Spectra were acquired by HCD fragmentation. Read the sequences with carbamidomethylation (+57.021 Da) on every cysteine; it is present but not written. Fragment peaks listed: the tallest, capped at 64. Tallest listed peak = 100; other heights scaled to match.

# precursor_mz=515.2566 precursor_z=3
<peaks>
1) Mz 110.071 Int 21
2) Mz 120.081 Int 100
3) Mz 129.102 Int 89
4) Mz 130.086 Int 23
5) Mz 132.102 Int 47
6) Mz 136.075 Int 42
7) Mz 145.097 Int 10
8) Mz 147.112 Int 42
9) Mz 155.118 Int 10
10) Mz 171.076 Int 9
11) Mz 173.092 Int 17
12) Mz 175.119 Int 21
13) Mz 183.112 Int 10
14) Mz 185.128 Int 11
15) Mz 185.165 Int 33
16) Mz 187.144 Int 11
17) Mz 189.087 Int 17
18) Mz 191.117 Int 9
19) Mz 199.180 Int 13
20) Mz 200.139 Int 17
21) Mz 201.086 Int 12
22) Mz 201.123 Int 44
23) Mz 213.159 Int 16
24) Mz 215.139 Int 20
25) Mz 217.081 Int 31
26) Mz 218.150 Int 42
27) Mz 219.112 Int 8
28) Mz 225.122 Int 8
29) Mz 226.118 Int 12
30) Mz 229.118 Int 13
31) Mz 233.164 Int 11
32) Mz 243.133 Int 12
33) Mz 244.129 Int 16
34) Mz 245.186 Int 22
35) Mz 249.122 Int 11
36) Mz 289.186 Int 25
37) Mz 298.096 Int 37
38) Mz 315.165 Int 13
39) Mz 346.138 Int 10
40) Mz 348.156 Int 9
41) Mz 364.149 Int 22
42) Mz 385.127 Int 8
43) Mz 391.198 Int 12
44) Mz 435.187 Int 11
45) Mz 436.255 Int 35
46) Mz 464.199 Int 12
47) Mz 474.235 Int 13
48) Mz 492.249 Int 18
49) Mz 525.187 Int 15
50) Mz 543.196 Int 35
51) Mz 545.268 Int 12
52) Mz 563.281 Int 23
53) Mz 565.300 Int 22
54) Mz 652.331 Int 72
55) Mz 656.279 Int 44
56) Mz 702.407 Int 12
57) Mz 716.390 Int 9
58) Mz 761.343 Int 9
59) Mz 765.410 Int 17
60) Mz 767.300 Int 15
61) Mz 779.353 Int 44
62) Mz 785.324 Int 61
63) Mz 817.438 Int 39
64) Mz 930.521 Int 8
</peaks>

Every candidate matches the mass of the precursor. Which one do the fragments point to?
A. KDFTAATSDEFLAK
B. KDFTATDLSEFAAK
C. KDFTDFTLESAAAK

Candidate B.

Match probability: 99%
Assigned peaks: 147.112 y1; 218.150 y2; 289.186 y3; 145.097 y3++; 436.255 y4; 565.300 y5; 652.331 y6; 765.410 y7; 244.129 b2; 391.198 b3; 492.249 b4; 563.281 b5; 779.353 b7; 129.102 y1-H2O; 130.086 y1-NH3; 200.139 y2-H2O; 201.123 y2-NH3; 226.118 b2-H2O; 474.235 b4-H2O; 545.268 b5-H2O; 761.343 b7-H2O; 346.138 internal DFT-H2O; 348.156 internal EFA; 364.149 internal DFT; 435.187 internal DFTA; 120.081 immonium F